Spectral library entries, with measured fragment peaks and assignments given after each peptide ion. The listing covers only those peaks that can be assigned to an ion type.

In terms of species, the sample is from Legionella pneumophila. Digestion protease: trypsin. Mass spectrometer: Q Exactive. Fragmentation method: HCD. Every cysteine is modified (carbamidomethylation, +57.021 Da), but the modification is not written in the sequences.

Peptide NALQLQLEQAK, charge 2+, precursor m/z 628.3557
101.07	15 (immonium Q)
102.06	8 (immonium E)
129.10	14 (y1-H2O)
130.09	13 (y1-NH3)
147.11	9 (y1)
157.13	8 (internal AL-CO)
158.09	68 (a2)
185.13	11 (internal AL)
186.09	93 (b2)
218.15	10 (y2)
242.15	62 (internal LQ)
281.16	10 (b3-H2O)
282.15	27 (b3-NH3)
299.17	84 (b3)
328.20	10 (y3-H2O)
346.21	13 (y3)
427.23	11 (b4)
457.24	8 (y4-H2O)
475.25	9 (y4)
588.34	26 (y5)
698.38	10 (y6-H2O)
716.40	39 (y6)
829.48	100 (y7)
939.53	11 (y8-H2O)
940.51	37 (y8-NH3)
957.54	83 (y8)
1070.62	51 (y9)
P(correct): 99%